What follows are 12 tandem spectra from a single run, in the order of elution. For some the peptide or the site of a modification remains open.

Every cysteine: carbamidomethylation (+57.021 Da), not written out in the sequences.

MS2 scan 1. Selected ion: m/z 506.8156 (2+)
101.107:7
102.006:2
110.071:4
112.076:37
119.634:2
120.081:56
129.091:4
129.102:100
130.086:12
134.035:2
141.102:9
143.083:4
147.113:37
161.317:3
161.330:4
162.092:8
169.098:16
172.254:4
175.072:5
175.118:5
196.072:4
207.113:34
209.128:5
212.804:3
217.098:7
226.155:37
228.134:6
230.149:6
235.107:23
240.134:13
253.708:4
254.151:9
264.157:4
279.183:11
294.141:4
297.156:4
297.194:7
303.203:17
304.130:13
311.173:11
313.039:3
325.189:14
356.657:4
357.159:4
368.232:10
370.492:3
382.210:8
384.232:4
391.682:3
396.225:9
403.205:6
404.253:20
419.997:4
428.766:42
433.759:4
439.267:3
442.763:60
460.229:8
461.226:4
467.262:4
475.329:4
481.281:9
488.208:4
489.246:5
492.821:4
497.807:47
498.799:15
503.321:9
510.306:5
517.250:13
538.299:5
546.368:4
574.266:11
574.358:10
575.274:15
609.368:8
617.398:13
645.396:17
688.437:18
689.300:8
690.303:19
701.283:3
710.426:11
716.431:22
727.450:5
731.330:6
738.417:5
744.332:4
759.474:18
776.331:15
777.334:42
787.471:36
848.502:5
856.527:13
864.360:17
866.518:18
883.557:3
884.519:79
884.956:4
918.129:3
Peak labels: y(1) +K at 147.113; y(2) +K[+27.9949] at 303.203; y(3) +T at 404.253; y(4) +V at 503.321; y(5) +A at 574.358; y(6) +A at 645.396; y(7) +A at 716.431; y(8) +A at 787.471; y(9) +P at 884.519; y(9)²⁺ at 442.763; b(2) +KP at 226.155; b(3) +A at 297.194; b(4) +A at 368.232; b(5) +A at 439.267; b(6) +A at 510.306; b(7) +V at 609.368; b(8) +T at 710.426; b(9) +K[+27.9949] at 866.518; b(9)²⁺ at 433.759; y(1)-H2O at 129.102; y(1)-NH3 at 130.086; b(2)-NH3 at 209.128; b(3)-H2O at 279.183; b(9)-H2O at 848.502; a(1) at 101.107; p-H2O²⁺ at 497.807; int PAA at 240.134; int PAAA at 311.173; int PAAAA at 382.210; int PAAAAV at 481.281
Possible identities:
* KPAAAAVTK[+27.9949]K | 0.85
Chemical formula: C45H81N13O13

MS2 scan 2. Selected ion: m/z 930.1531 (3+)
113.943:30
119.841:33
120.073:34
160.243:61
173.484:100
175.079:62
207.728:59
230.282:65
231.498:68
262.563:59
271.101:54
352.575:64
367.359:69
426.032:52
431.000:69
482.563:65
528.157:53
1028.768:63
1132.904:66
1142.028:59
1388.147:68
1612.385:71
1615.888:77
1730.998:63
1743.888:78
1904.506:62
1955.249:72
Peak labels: -
Possible identities: not identified

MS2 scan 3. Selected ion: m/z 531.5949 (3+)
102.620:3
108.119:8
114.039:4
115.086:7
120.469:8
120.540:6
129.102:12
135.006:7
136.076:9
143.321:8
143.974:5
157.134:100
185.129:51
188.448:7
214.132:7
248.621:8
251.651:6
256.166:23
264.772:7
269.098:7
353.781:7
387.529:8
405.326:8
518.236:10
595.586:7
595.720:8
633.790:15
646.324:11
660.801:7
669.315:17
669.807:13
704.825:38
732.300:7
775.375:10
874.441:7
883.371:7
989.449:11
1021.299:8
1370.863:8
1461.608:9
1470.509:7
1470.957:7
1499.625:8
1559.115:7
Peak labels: y(4) at 518.236; y(5) +K at 646.324; y(6) +E at 775.375; y(7) +V at 874.441; y(8) +D at 989.449; y(11)²⁺ +GGY at 633.790; y(12)²⁺ +A at 669.315; y(13)²⁺ +A at 704.825; b(2) +AL at 185.129; b(3) +A at 256.166; y(12)-NH3²⁺ at 660.801; a(2) at 157.134; Y immonium at 136.076
Possible identities:
* ALAAGGYDVEKNNS[+27.9949]R | 0.85
Chemical formula: C66H105N21O25

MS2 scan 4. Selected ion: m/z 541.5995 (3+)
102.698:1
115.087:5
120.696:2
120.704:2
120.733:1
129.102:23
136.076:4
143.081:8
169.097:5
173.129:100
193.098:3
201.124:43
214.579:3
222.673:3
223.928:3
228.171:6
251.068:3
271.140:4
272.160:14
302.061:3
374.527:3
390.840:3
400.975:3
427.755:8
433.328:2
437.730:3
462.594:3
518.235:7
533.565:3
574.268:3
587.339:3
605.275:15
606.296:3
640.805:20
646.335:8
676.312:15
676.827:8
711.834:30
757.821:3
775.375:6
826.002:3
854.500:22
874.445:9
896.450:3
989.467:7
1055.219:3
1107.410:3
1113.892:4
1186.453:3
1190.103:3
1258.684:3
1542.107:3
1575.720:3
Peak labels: y(4) at 518.235; y(5) +K at 646.335; y(6) +E at 775.375; y(7) +V at 874.445; y(7)²⁺ at 437.730; y(8) +D at 989.467; y(10)²⁺ +GY at 605.275; y(11)²⁺ +A at 640.805; y(12)²⁺ +A at 676.312; y(13)²⁺ +A at 711.834; b(2) +SL at 201.124; b(3) +A at 272.160; a(2) at 173.129; int AA-CO at 115.087; int AA at 143.081; int AAAG at 271.140; Y immonium at 136.076
Possible identities:
* SLAAAGYDVEKNNS[+27.9949]R | 0.85
Chemical formula: C67H107N21O26

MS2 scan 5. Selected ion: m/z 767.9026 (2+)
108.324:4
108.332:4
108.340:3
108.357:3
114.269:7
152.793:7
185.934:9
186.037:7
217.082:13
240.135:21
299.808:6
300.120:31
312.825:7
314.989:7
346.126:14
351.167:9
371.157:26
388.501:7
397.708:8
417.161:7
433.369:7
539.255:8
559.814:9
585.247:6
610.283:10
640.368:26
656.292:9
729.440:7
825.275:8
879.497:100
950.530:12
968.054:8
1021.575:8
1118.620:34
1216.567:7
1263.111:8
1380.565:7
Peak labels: y(6) at 640.368; y(9) +PAA at 879.497; y(10) +A at 950.530; y(11) +A at 1021.575; y(12) +P at 1118.620; y(12)²⁺ at 559.814; b(2) +SE at 217.082; b(3) +T[+27.9949] at 346.126; b(4) +A at 417.161; b(6) +PA at 585.247; b(7) +A at 656.292; int APA at 240.135
Possible identities:
* SET[+27.9949]APAAPAAPAPVEK | 0.35

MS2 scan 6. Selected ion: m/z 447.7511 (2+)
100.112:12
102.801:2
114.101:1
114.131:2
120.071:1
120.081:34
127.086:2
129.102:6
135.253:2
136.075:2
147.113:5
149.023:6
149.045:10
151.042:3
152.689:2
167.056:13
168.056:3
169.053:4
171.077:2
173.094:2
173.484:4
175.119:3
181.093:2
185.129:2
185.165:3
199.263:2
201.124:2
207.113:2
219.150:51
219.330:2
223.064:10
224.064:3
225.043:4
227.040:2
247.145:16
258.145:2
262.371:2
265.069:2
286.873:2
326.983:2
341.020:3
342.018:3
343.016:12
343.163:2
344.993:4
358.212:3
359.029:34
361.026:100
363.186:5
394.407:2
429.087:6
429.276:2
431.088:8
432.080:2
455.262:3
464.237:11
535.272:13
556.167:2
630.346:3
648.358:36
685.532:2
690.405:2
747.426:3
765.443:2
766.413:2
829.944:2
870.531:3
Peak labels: y(1) +K at 147.113; y(3) +ST[+27.9949] at 363.186; y(4) +T at 464.237; y(5) +A at 535.272; y(6) +I at 648.358; y(7) +V at 747.426; b(2) +FV at 247.145; y(1)-H2O at 129.102; y(2)-H2O at 258.145; y(6)-H2O at 630.346; a(2) at 219.150; F immonium at 120.081
Possible identities:
* FVIATST[+27.9949]K | 0.75
* FVIATS[+27.9949]TK | 0.15
Localization is not certain.

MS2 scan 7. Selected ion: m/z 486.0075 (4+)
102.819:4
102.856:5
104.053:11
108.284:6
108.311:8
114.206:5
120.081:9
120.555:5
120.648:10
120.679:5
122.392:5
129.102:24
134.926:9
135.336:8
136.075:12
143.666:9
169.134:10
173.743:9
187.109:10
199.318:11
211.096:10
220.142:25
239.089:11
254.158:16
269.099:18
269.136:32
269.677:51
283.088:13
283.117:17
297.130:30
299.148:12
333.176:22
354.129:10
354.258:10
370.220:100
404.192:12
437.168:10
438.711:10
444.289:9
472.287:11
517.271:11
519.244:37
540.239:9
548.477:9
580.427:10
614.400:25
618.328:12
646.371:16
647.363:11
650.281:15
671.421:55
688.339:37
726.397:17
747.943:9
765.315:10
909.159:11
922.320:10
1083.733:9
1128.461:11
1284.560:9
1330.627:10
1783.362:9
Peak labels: y(3) +GT[+27.9949]K at 333.176; y(5) +GE at 519.244; y(6) +M at 650.281; y(7) +D at 765.315; y(12)²⁺ at 688.339; b(3) +VRN at 370.220; b(11)²⁺ at 646.371; y(1)-H2O at 129.102; b(2)-NH3²⁺ at 120.081; int PRPFLD at 726.397; M immonium at 104.053
Possible identities:
* VRNPVPRPFLDMGEGT[+27.9949]K | 0.40

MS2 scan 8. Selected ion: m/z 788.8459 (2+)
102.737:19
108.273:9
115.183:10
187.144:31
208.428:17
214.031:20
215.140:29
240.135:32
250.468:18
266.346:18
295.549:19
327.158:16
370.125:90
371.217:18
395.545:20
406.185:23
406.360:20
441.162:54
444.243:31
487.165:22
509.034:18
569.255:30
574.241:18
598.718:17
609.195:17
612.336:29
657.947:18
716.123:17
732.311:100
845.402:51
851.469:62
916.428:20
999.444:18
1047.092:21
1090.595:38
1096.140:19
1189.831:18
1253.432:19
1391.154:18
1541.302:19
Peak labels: y(3) +CAR at 406.185; y(4) +Y at 569.255; b(2) +LT at 215.140; b(5) +S[+27.9949]ED at 574.241; b(7) +SA at 732.311; b(8) +I at 845.402; a(2) at 187.144
Possible identities:
* LTS[+27.9949]EDSAIYYCAR | 0.35
* LTS[+27.9949]EDSALYYCAR | 0.35
* [+27.9949]-LTSEDSAIYYCAR | 0.15

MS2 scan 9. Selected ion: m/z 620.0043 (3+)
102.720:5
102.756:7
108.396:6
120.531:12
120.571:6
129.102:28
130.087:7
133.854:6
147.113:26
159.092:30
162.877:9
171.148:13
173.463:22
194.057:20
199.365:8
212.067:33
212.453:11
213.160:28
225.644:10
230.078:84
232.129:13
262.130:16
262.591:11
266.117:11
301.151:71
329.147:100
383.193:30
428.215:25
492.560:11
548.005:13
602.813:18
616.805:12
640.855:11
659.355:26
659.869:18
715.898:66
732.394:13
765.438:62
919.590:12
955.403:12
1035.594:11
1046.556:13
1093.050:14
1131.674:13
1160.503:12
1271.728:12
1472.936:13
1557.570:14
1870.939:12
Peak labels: y(1) +K at 147.113; y(6) at 732.394; y(9) +GEK at 1046.556; y(11)²⁺ +SA at 602.813; y(12)²⁺ +L at 659.355; y(13)²⁺ +L at 715.898; y(14)²⁺ +V at 765.438; b(2) +[+27.9949]-SN at 230.078; b(3) +V at 329.147; b(4) +V at 428.215; y(1)-H2O at 129.102; y(1)-NH3 at 130.087; b(2)-H2O at 212.067; a(3) at 301.151; int VL at 213.160
Possible identities:
* [+27.9949]-SNVVLLSAGEKNEQTIK | 0.75
* S[+27.9949]NVVLLSAGEKNEQTIK | 0.10
Localization is not certain.

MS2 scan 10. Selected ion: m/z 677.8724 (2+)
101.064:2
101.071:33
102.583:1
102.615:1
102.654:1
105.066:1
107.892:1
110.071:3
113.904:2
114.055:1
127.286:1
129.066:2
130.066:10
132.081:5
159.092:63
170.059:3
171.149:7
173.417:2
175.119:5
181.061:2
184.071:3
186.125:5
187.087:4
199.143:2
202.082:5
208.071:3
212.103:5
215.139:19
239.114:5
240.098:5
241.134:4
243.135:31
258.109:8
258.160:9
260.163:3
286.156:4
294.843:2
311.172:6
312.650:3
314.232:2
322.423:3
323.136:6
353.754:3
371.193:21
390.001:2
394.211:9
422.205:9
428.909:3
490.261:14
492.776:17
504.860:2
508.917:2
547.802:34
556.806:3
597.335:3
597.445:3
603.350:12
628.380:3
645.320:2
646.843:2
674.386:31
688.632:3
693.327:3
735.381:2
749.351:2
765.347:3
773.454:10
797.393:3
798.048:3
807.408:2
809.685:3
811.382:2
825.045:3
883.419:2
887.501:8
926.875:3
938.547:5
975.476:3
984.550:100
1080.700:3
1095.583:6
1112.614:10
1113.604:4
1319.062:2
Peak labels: y(1) +R at 175.119; y(4) +S[+27.9949]LS at 490.261; y(5) +I at 603.350; y(6) +A at 674.386; y(7) +V at 773.454; y(8) +N at 887.501; y(9) +P at 984.550; y(9)²⁺ at 492.776; y(10) +Q at 1112.614; y(10)²⁺ at 556.806; b(2) +LE at 243.135; b(3) +Q at 371.193; y(10)-NH3 at 1095.583; y(10)-H2O²⁺ at 547.802; b(7)-NH3 at 735.381; a(2) at 215.139; int PN at 212.103; int EQ-H2O at 240.098; int EQ at 258.109; int PNV at 311.172; Q immonium at 101.071
Possible identities:
* LEQPNVAIS[+27.9949]LSR | 0.45
* LEQPNVAISLS[+27.9949]R | 0.45
Localization is not certain.

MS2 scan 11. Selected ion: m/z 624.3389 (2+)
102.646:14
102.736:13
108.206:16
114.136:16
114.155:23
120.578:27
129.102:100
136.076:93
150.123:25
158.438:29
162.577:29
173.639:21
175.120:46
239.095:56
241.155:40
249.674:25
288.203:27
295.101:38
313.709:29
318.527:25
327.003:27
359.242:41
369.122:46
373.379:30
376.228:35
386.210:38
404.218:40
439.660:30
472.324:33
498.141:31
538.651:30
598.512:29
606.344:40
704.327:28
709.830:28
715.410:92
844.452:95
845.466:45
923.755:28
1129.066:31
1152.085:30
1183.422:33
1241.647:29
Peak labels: y(1) +R at 175.120; y(2) +I at 288.203; y(7) at 844.452; b(2) +[+27.9949]-LV at 241.155; b(3) +Y at 404.218; b(7) at 845.466; b(3)-H2O at 386.210; a(3) at 376.228; Y immonium at 136.076
Possible identities:
* [+27.9949]-LVYDGIRDIR | 0.85
Chemical formula: C55H90N16O17

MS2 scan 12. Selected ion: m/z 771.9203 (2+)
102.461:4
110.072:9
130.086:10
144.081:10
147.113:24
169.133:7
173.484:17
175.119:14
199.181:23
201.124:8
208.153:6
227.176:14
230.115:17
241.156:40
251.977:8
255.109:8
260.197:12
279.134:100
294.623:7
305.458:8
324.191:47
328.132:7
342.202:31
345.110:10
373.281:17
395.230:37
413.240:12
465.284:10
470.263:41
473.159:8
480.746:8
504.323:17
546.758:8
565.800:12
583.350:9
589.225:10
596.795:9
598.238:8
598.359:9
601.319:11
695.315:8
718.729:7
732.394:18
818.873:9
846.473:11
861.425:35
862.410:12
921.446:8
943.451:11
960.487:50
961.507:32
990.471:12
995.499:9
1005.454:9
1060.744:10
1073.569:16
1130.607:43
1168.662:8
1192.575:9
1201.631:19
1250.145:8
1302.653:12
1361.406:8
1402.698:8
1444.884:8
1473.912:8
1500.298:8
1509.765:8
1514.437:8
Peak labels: y(1) +R at 175.119; y(6) at 861.425; y(7) +V at 960.487; y(7)²⁺ at 480.746; y(8) +I at 1073.569; y(9) +G at 1130.607; y(9)²⁺ at 565.800; y(10) +A at 1201.631; y(10)²⁺ at 601.319; b(2) +[+27.9949]-LV at 241.156; b(3) +T at 342.202; b(4) +A at 413.240; b(5) +G at 470.263; b(6) +I at 583.350; y(7)-NH3 at 943.451; b(3)-H2O at 324.191; b(4)-H2O at 395.230; int VT at 201.124; int TAG at 230.115
Possible identities:
* [+27.9949]-LVTAGIVENEWKR | 0.90
Chemical formula: C69H111N19O21

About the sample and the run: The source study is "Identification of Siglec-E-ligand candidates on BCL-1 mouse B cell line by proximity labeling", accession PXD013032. The sample comes from Mus musculus. The study sought protein ligands of the glycan-binding receptor Siglec-E on the mouse B cell line BCL-1, which carries disialic acid. Cells were proximity-labelled with biotin-tyramide using a Siglec-E-Fc fusion plus peroxidase-conjugated anti-FLAG, with TREM1-Fc as a negative control bait. Biotinylated proteins were captured, separated by SDS-PAGE and cut into five gel areas. Recorded for this sample: strain: BCL-1; material: B cell line cells; treatment: Siglec-E-Fc bait; extract: streptavidin-enriched biotinylated proteins; fraction: gel area 5. The proteins were cleaved with trypsin. Setup: Orbitrap Fusion, HCD.